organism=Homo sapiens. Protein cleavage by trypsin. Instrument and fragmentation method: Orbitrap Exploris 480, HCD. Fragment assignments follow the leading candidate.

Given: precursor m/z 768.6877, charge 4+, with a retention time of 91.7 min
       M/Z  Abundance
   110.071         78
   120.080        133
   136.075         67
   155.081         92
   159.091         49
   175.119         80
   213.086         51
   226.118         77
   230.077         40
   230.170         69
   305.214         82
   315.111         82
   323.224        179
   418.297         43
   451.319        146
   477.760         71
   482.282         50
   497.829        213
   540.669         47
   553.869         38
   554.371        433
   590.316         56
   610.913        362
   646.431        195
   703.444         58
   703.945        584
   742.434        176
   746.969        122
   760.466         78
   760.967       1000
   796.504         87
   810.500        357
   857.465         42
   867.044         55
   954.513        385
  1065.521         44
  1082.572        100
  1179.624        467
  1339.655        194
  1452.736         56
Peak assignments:
| m/z | ion |
|---|---|
| 175.119 | y1 |
| 482.282 | y4 |
| 742.434 | y6 |
| 857.465 | y7 |
| 954.513 | y8 |
| 477.760 | y8^2 |
| 1082.572 | y10 |
| 1179.624 | y11 |
| 590.316 | y11^2 |
| 1339.655 | y12 |
| 1452.736 | y13 |
| 497.829 | b4^2 |
| 554.371 | b5^2 |
| 610.913 | b6^2 |
| 646.431 | b7^2 |
| 703.945 | b8^2 |
| 760.967 | b9^2 |
| 810.500 | b10^2 |
| 867.044 | b11^2 |
| 155.081 | internal PG |
| 213.086 | internal PD |
| 226.118 | internal PGA |
| 230.077 | internal DN |
| 315.111 | internal C[Carbamidomethyl]PG |
| 110.071 | imm. H |
| 120.080 | imm. F |
| 305.214 | whole tag |
Candidates, best first:
1. [TMTpro]-K[TMTpro]GTVLLADNVIC[Carbamidomethyl]PGAPDFLAHVR | 0.99
PTMs: a TMTpro tag on the N-terminus, a TMTpro tag on K1 and carbamidomethylation on C12; Monoisotopic mass: 3070.7247 Da; Share of listed intensity explained: 84%; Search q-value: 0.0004; Protein: Catechol O-methyltransferase (COMT, P21964); Taxon: Homo sapiens; Measured neutral mass: 3070.722 Da; Stretches of unproven order: K1-V4, G14-A15, F18-L19, A20-V22